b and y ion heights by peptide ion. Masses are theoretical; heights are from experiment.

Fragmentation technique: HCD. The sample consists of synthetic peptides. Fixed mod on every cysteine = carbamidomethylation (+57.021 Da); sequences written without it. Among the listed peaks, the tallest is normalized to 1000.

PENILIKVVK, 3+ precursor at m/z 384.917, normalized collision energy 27
Mz 147.1128, y 379, id y1
Mz 173.1284, y 12, id y3 2+
Mz 227.1026, y 208, id b2
Mz 237.1759, y 75, id y4 2+
Mz 246.1812, y 361, id y2
Mz 293.7180, y 89, id y5 2+
Mz 341.1456, y 671, id b3
Mz 345.2496, y 409, id y3
Mz 350.2600, y 43, id y6 2+
Mz 406.8020, y 41, id y7 2+
Mz 454.2296, y 1000, id b4
Mz 454.2842, y 101, id b8 2+
Mz 463.8235, y 97, id y8 2+
Mz 473.3446, y 542, id y4
Mz 503.8184, y 31, id b9 2+
Mz 528.3448, y 196, id y9 2+
Mz 567.3137, y 423, id b5
Mz 586.4286, y 548, id y5
Mz 680.3978, y 161, id b6
Mz 699.5127, y 298, id y6
Mz 808.4927, y 27, id b7
Mz 812.5968, y 56, id y7
Mz 907.5612, y 33, id b8

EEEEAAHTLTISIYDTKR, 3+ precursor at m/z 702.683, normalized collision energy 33
Mz 175.1190, y 309, id y1
Mz 259.0925, y 224, id b2
Mz 303.2139, y 49, id y2
Mz 341.6796, y 178, id y5 2+
Mz 398.2216, y 53, id y6 2+
Mz 404.2616, y 416, id y3
Mz 441.7376, y 83, id y7 2+
Mz 498.2797, y 47, id y8 2+
Mz 519.2885, y 324, id y4
Mz 656.3068, y 30, id b12 2+
Mz 682.3519, y 1000, id y5
Mz 724.3988, y 90, id y12 2+
Mz 759.9174, y 34, id y13 2+
Mz 795.4359, y 393, id y6
Mz 859.9572, y 68, id y15 2+
Mz 882.4680, y 942, id y7
Mz 897.3585, y 47, id b8
Mz 924.4785, y 108, id y16 2+
Mz 995.5520, y 178, id y8
Mz 1010.4425, y 40, id b9
Mz 1096.5997, y 247, id y9
Mz 1111.4902, y 79, id b10
Mz 1209.6837, y 141, id y10
Mz 1310.7314, y 129, id y11

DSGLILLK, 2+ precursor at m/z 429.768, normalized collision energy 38
Mz 147.1128, y 1000, id y1
Mz 203.0663, y 298, id b2
Mz 260.0877, y 133, id b3
Mz 260.1969, y 967, id y2
Mz 373.1718, y 103, id b4
Mz 373.2809, y 802, id y3
Mz 486.3650, y 491, id y4
Mz 599.4490, y 118, id y5
Mz 656.4705, y 488, id y6

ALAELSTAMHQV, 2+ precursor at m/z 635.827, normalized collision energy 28
Mz 185.1284, y 792, id b2
Mz 256.1656, y 368, id b3
Mz 383.2037, y 318, id y3
Mz 385.2082, y 442, id b4
Mz 498.2922, y 98, id b5
Mz 514.2442, y 189, id y4
Mz 585.2814, y 190, id y5
Mz 686.3290, y 280, id y6
Mz 773.3610, y 1000, id y7
Mz 886.4451, y 510, id y8
Mz 1015.4877, y 356, id y9
Mz 1086.5248, y 705, id y10

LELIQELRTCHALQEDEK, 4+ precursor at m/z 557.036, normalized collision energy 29
Mz 147.1128, y 90, id y1
Mz 243.1339, y 659, id b2
Mz 276.1554, y 303, id y2
Mz 356.2180, y 76, id b3
Mz 391.1823, y 24, id y3
Mz 469.3021, y 14, id b4
Mz 485.2354, y 34, id y8 2+
Mz 500.5806, y 33, id y12 3+
Mz 520.2249, y 18, id y4
Mz 543.5947, y 24, id y13 3+
Mz 586.2809, y 224, id y14 3+
Mz 612.3209, y 63, id b15 3+
Mz 615.7746, y 9, id y10 2+
Mz 623.9756, y 417, id y15 3+
Mz 650.6631, y 10, id b16 3+
Mz 661.6703, y 1000, id y16 3+
Mz 693.6774, y 13, id b17 3+
Mz 693.8251, y 51, id y11 2+
Mz 697.3665, y 30, id b11 2+
Mz 704.6845, y 350, id y17 3+
Mz 750.3672, y 103, id y12 2+
Mz 761.3676, y 118, id y6
Mz 814.8885, y 185, id y13 2+
Mz 832.4047, y 89, id y7
Mz 853.4564, y 10, id b14 2+
Mz 878.9178, y 523, id y14 2+
Mz 935.4598, y 169, id y15 2+
Mz 969.4636, y 21, id y8

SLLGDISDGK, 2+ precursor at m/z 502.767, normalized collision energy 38
Mz 147.1128, y 927, id y1
Mz 201.1234, y 1000, id b2
Mz 204.1343, y 399, id y2
Mz 314.2074, y 93, id b3
Mz 319.1612, y 246, id y3
Mz 406.1932, y 311, id y4
Mz 519.2773, y 310, id y5
Mz 634.3043, y 170, id y6
Mz 691.3257, y 425, id y7
Mz 804.4098, y 427, id y8

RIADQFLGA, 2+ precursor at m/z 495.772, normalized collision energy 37
Mz 147.0764, y 350, id y2
Mz 228.6319, y 6, id b4 2+
Mz 260.1605, y 45, id y3
Mz 270.1924, y 28, id b2
Mz 292.6612, y 25, id b5 2+
Mz 341.2296, y 43, id b3
Mz 456.2565, y 580, id b4
Mz 584.3151, y 1000, id b5
Mz 731.3835, y 782, id b6
Mz 844.4676, y 84, id b7
Mz 901.4890, y 25, id b8

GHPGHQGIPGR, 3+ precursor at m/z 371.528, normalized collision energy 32
Mz 165.1002, y 75, id y3 2+
Mz 175.1190, y 201, id y1
Mz 195.0876, y 1000, id b2
Mz 232.1404, y 61, id y2
Mz 292.1404, y 189, id b3
Mz 329.1932, y 700, id y3
Mz 336.1541, y 50, id b7 2+
Mz 382.7117, y 258, id y7 2+
Mz 442.2773, y 95, id y4
Mz 459.7488, y 88, id y9 2+
Mz 499.2987, y 528, id y5
Mz 627.3573, y 312, id y6
Mz 821.4377, y 61, id y8

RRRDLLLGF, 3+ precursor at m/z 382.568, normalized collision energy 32
Mz 166.0863, y 1000, id y1
Mz 223.1077, y 252, id y2
Mz 235.1589, y 95, id b3 2+
Mz 292.6724, y 160, id b4 2+
Mz 349.2144, y 217, id b5 2+
Mz 405.7565, y 349, id b6 2+
Mz 462.2985, y 94, id b7 2+
Mz 469.3106, y 39, id b3
Mz 490.8092, y 225, id b8 2+

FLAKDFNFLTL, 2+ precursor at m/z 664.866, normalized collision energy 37
Mz 132.1019, y 318, id y1
Mz 233.1496, y 884, id y2
Mz 261.1598, y 583, id b2
Mz 332.1969, y 106, id b3
Mz 346.2336, y 17, id y3
Mz 418.7187, y 48, id b7 2+
Mz 460.2918, y 76, id b4
Mz 492.2529, y 34, id b8 2+
Mz 575.3188, y 242, id b5
Mz 722.3872, y 212, id b6
Mz 836.4301, y 1000, id b7
Mz 983.4985, y 549, id b8
Mz 1068.5724, y 33, id y9
Mz 1096.5826, y 60, id b9